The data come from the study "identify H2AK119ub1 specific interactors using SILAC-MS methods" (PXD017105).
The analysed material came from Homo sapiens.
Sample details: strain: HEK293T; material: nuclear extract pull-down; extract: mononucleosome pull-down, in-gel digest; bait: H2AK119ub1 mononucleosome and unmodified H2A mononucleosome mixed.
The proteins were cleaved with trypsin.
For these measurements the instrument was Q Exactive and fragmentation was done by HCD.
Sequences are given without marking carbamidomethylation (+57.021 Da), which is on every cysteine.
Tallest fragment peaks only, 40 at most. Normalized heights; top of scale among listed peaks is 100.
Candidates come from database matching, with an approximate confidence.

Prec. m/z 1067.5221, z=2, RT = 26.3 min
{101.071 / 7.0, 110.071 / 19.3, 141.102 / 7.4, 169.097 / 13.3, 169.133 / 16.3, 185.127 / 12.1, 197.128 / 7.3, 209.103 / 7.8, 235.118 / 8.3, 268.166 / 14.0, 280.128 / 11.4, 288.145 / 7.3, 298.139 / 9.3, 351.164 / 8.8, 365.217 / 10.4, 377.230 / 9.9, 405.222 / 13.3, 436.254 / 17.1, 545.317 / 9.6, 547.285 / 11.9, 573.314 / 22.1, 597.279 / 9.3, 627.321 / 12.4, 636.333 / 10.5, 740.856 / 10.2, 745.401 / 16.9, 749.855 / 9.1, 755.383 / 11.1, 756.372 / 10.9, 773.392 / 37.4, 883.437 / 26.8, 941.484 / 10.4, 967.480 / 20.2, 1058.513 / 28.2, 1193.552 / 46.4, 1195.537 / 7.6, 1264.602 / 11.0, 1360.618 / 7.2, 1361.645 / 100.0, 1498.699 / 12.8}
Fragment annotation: y1 +R(+10) (185.127); y4 +QWQ (627.321); y5 +E (756.372); y10 (1193.552); y10 2+ (597.279); y11 +A (1264.602); y12 +P (1361.645); y13 +H (1498.699); y13 2+ (749.855); y16 2+ +PVA (883.437); y18 2+ +PA (967.480); b3 +EAP (298.139); b7 (636.333); b8 +H (773.392); b10 +PA (941.484); y13-H2O 2+ (740.856); b3-H2O (280.128); b4-H2O (351.164); b6-H2O (547.285); b8-H2O (755.383); a8 (745.401); precursor-H2O 2+ (1058.513); AP-CO internal (141.102); AP internal (169.097); PV-CO internal (169.133); PV internal (197.128); AH internal (209.103); HP internal (235.118); APV internal (268.166); PAPV internal (365.217); PVAH internal (405.222); PAPVA internal (436.254); PAPVAH internal (573.314); imm Q (101.071); imm H (110.071)
Best hit: EAPAPVAHPAPGGPEEQWQR(+10)
Probability correct: 99%
PTMs: a heavy SILAC label on R20; Formula: C88[13C]6H138N24[15N]4O29; Mass error: +1.4 ppm; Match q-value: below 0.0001; From protein: Zinc finger protein 512B (ZNF512B, Q96KM6); Residues: 483-502; Precursor neutral mass: 2133.030 Da